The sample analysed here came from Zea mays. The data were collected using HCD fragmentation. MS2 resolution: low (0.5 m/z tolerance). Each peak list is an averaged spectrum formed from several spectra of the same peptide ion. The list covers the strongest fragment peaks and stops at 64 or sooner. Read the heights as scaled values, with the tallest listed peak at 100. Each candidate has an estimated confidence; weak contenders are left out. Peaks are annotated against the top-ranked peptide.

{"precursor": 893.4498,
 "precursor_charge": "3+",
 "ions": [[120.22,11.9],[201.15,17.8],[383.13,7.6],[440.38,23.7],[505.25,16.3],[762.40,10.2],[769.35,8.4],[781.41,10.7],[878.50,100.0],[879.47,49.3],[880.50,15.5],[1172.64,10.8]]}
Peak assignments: 505.25 y5, 781.41 y7 +IY, 878.50 y8 +P, 1172.64 b10, 879.47 y8 13C
Possible identities: {"IAWINLYLNALDDDGLPIYDGEGK": "60%"}